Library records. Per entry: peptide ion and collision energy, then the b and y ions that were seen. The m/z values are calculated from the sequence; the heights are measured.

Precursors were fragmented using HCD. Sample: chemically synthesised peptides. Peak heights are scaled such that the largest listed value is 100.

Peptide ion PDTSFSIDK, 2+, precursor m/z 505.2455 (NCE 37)
262.140,100 y2
213.087,91 b2
912.431,62 y8
147.113,59 y1
462.256,56 y4
797.404,44 y7
696.356,34 y6
375.224,30 y3
609.324,28 y5
314.135,28 b3
401.167,6 b4
635.267,3 b6
548.235,2 b5

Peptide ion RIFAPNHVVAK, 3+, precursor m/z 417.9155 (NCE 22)
418.243,100 y8(2+)
418.730,11 b7(2+)
488.298,7 b4
468.264,6 b8(2+)
517.798,5 b9(2+)
553.317,5 b10(2+)
699.394,4 b6
382.724,4 y7(2+)
416.287,4 y4
147.113,3 y1
277.176,3 y5(2+)
317.218,2 y3
417.261,2 b3
218.150,1 y2
667.389,1 y6
764.441,1 y7
293.179,1 b5(2+)
270.192,1 b2
836.453,1 b7
350.200,1 b6(2+)

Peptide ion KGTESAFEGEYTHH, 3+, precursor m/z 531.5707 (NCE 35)
574.283,100 b6
743.311,61 y6
721.352,55 b7
156.077,54 y1
557.247,49 y4
394.183,31 y3
293.136,29 y2
872.353,18 y7
503.246,13 b5
372.159,13 y6(2+)
279.127,12 y4(2+)
686.289,10 y5
907.416,9 b9
416.214,8 b4
850.394,7 b8
589.249,4 y10(2+)
1019.422,4 y8
1036.458,4 b10
186.124,3 b2
287.171,3 b3
425.701,2 b8(2+)
252.127,2 b5(2+)
361.179,2 b7(2+)
436.680,1 y7(2+)
510.215,1 y8(2+)
197.595,1 y3(2+)
343.648,1 y5(2+)
454.211,1 b9(2+)

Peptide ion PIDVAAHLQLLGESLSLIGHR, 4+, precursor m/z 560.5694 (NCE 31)
369.199,100 y3
482.283,92 y4
682.399,83 y6
595.367,43 y5
529.803,40 b10(2+)
473.261,34 b9(2+)
175.119,29 y1
211.144,29 b2
614.856,22 b12(2+)
1058.599,17 b10
679.377,16 b13(2+)
722.893,16 b14(2+)
945.515,16 b9
586.345,15 b11(2+)
882.516,11 y8
326.171,11 b3
341.703,10 y6(2+)

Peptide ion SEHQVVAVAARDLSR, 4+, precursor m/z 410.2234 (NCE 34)
479.775,100 y9(2+)
394.722,44 y7(2+)
444.257,35 y8(2+)
482.199,31 b4
581.268,31 b5
175.119,22 y1
529.309,19 y10(2+)
375.235,13 y3
354.141,12 b3
490.262,6 y4
680.336,5 b6
359.204,5 y6(2+)
751.373,3 b7
578.844,2 y11(2+)
241.603,2 b4(2+)
262.151,2 y2
642.873,2 y12(2+)
217.082,2 b2

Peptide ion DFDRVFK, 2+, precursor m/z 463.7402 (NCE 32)
664.378,100 y5
534.231,89 b4
406.227,68 y6(2+)
633.299,67 b5
147.113,63 y1
780.367,59 b6
294.181,34 y2
549.351,26 y4
263.103,16 b2
267.619,9 b4(2+)
275.179,9 y4(2+)
811.446,8 y6
332.692,5 y5(2+)
393.250,4 y3
378.130,3 b3

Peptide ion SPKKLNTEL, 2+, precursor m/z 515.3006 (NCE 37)
185.092,100 b2
132.102,95 y1
845.509,62 y7
668.409,46 b6
554.366,42 b5
471.785,40 y8(2+)
313.187,37 b3
717.414,37 y6
449.753,35 b8(2+)
769.457,23 b7
441.282,23 b4
385.232,18 b7(2+)
898.499,18 b8
261.145,9 y2
334.708,8 b6(2+)

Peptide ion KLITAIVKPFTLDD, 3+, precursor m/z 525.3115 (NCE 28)
249.072,100 y2
134.045,68 y1
720.945,45 b13(2+)
527.355,44 b5
640.439,34 b6
739.508,30 b7
606.889,22 b11(2+)
663.431,17 b12(2+)
355.270,17 b3
556.366,8 b10(2+)
456.318,7 b4
707.325,6 y6
242.186,6 b2
867.603,5 b8
934.488,5 y8
835.420,5 y7
362.156,4 y3
463.203,1 y4
320.723,1 b6(2+)
370.257,1 b7(2+)
482.831,1 b9(2+)
1212.771,1 b11

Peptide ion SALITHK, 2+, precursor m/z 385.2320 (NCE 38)
284.172,100 y2
385.219,89 y3
159.076,73 b2
498.303,49 y4
147.113,24 y1
611.388,23 y5
272.160,14 b3
306.197,3 y5(2+)
682.425,3 y6

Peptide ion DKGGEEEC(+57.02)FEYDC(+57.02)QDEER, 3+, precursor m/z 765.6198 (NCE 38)
836.320,100 y6
951.347,99 y7
1114.411,74 y8
433.204,52 y3
175.119,52 y1
304.162,52 y2
548.231,51 y4
676.290,37 y5
905.331,33 b8
745.300,32 b7
616.257,18 b6
1243.453,17 y9
1052.399,13 b9
487.215,12 b5
1181.442,11 b10
244.129,6 b2

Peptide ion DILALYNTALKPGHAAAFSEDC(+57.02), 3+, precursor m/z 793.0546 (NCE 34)
179.048,100 y1
229.118,95 b2
294.075,67 y2
342.202,66 b3
413.239,54 b4
1161.463,13 y11
526.324,10 b5
510.150,9 y4
657.218,5 y5
423.118,5 y3
982.962,4 y18(2+)
1018.481,4 y19(2+)
1289.558,4 y12
926.420,3 y17(2+)
689.387,3 b6
728.256,2 y6
844.888,2 y16(2+)
787.867,2 y15(2+)
1402.642,2 y13
799.293,2 y7
860.973,1 b17(2+)
1075.023,1 y20(2+)
825.454,1 b16(2+)
975.515,1 b9

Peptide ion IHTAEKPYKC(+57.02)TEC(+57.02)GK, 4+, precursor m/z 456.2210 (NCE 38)
251.150,100 b2
364.165,90 y3
754.286,72 y6
204.134,47 y2
571.752,44 y9(2+)
594.255,35 y5
882.381,35 y7
147.113,34 y1
493.208,31 y4
389.216,24 b7(2+)
352.198,24 b3
1045.444,23 y8
1142.497,21 y9
523.226,19 y8(2+)
441.694,18 y7(2+)
381.504,10 y9(3+)